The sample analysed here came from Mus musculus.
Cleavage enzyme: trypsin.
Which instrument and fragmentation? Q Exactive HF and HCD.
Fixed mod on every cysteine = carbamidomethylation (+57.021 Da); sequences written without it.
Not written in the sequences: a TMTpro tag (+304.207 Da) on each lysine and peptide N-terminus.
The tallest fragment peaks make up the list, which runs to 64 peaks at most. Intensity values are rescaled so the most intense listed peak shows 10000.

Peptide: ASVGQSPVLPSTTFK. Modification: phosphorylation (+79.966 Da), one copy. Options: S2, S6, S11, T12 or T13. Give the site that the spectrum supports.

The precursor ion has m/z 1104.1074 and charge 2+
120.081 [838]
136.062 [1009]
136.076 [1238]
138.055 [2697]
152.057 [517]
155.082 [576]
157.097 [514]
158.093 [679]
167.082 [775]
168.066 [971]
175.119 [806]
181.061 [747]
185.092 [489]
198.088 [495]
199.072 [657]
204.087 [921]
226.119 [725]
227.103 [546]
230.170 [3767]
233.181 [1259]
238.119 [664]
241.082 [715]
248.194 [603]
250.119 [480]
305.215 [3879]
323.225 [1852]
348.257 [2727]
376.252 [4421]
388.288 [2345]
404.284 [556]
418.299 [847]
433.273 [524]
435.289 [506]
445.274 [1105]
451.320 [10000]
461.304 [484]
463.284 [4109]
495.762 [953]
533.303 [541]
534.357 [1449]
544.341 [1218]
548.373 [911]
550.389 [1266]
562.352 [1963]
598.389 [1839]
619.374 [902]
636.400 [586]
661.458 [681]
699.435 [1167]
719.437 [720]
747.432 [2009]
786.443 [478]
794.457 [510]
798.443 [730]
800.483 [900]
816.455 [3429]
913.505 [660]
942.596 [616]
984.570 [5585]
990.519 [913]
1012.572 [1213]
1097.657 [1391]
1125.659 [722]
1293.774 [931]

The modification must be on S6, not on S2, to fit b2 at 463.284, b3 at 562.352 and b5 at 747.432. The ions y6 at 984.570, y7 at 1097.657 and y9 at 1293.774 fit S6 and not S11. Looking at y6 at 984.570, y7 at 1097.657 and y9 at 1293.774, the match is with S6, not with T12. It is on S6, making the peptide ASVGQS(+79.97)PVLPSTTFK.

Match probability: 99%
Peaks accounted for: 451.32 is y1, 598.39 is y2, 699.44 is y3, 800.48 is y4, 984.57 is y6, 1097.66 is y7, 1293.77 is y9, 376.25 is b1, 463.28 is b2, 562.35 is b3, 619.37 is b4, 747.43 is b5, 445.27 is b2-18, 544.34 is b3-18, 816.46 is b6-98, 913.51 is b7-98, 1012.57 is b8-98, 1125.66 is b9-98, 348.26 is a1, 435.29 is a2, 534.36 is a3, 719.44 is a5, 157.10 is int(VG), 167.08 is int(PS-18), 185.09 is int(PS), 120.08 is imm(F), 305.22 is intact tag